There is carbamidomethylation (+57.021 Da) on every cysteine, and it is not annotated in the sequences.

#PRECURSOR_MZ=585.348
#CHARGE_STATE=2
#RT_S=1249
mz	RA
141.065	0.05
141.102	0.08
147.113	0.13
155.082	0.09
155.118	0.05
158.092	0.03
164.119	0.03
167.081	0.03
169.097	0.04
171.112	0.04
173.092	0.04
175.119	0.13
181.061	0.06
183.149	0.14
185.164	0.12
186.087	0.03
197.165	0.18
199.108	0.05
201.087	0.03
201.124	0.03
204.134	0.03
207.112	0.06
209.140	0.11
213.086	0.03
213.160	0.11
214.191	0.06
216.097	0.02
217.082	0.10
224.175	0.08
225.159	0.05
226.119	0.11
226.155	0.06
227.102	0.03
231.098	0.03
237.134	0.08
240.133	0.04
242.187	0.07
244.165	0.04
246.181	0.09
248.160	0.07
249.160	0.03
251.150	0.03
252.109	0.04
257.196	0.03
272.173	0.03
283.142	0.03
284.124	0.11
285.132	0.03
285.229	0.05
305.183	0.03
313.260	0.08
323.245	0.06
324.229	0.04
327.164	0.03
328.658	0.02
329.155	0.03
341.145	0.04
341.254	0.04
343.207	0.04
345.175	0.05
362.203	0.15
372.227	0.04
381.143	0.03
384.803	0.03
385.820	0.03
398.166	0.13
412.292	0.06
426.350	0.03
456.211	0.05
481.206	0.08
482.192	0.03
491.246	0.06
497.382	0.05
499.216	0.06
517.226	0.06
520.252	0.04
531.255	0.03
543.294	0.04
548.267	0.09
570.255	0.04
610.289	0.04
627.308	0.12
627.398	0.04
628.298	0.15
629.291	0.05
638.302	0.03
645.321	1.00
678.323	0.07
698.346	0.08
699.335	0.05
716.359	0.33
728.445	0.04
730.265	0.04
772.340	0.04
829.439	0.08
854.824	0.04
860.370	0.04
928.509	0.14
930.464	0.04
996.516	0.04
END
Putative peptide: KIVIAPGENTK, probability 0.99
Chemical formula: C52H92N14O16
Theoretical neutral mass: 1168.6816 Da
Explained intensity: 55%
From protein: Curved DNA-binding protein (MMYC01_202452, A0A175WAI3)
Protein's organism: Madurella mycetomatis
Peaks accounted for:
141.102: internal AP-CO
147.113: y(1)
155.082: internal PG
169.097: internal AP
185.164: internal IV-CO
213.160: internal IV
214.191: a(2)
216.097: internal NT
224.175: b(2)-H2O
225.159: b(2)-NH3
226.119: internal APG
242.187: b(2)
248.160: y(2)
284.124: internal PGE
313.260: a(3)
323.245: b(3)-H2O
324.229: b(3)-NH3
341.254: b(3)
345.175: y(3)-NH3
362.203: y(3)
398.166: internal PGEN
491.246: y(4)
499.216: internal PGENT
548.267: y(5)
627.308: y(6)-H2O
628.298: y(6)-NH3
645.321: y(6)
698.346: y(7)-H2O
699.335: y(7)-NH3
716.359: y(7)
829.439: y(8)
928.509: y(9)

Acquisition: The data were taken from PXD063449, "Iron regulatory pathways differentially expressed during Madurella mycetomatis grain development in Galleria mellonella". organism=Madurella mycetomatis. The sample: strain: MM55; material: mycelia; treatment: iron limitation; time: 7 days; medium: iron-deplete yeast nitrogen base with glucose and glutamine, pH 6.5; extract: SDS lysate, FASP tryptic digest. Proteolysis was carried out with trypsin. The mass spectrometer used was Q Exactive, with HCD as the fragmentation method.